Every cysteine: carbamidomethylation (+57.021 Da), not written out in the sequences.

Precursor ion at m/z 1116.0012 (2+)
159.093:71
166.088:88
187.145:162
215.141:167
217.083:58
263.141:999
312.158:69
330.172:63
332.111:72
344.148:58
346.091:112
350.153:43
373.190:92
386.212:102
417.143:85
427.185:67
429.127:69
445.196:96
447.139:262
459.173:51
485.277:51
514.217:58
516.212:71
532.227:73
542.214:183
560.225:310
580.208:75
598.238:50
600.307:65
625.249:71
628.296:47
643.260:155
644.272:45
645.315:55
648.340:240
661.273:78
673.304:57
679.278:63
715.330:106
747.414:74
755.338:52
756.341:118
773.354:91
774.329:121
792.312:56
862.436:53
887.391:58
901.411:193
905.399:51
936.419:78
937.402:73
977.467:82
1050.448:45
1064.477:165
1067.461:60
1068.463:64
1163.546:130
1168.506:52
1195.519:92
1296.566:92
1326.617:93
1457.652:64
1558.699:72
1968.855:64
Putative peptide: ITDDDLTMYWDDVKEQPF
Reliability: confident, 99%
Precursor mass error: +4.6 ppm; Intensity explained: 70%; Backbone bonds with an ion: 14 of 17; Neutral mass: 2229.988 Da
Fragment ions: 263.141 y(2) | 560.225 b(5) | 447.139 internal TDDD | 648.340 y(5) | 542.214 b(5)-H2O | 215.141 b(2) | 187.145 a(2) | 1163.546 y(9) | 756.341 b(7)-H2O | 346.091 internal DDD | 445.196 b(4) | 1326.617 y(10) | 373.190 y(3)-H2O | 166.088 y(1) | 417.143 internal WDD | 977.467 y(8) | 580.208 internal YWDD | 747.414 y(6) | 532.227 a(5) | 332.111 internal TDD | 1558.699 y(12) | 159.093 immonium W | 516.212 internal WDDV | 312.158 b(3)-H2O | 427.185 b(4)-H2O | 1457.652 y(11) | 1968.855 b(16) | 1068.463 b(9) | 330.172 b(3) | 344.148 internal DDL | 217.083 internal TD | 887.391 b(8)-H2O | 673.304 b(6) | 645.315 a(6) | 862.436 y(7) | 459.173 internal DDDL | 905.399 b(8) | 485.277 internal VKEQ | 1050.448 b(9)-H2O | 350.153 internal YW

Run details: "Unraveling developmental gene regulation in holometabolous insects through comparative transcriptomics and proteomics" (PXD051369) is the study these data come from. This one is from Bombyx mori. Digestion protease: trypsin. Spectra were recorded on Orbitrap Exploris 480 using HCD fragmentation.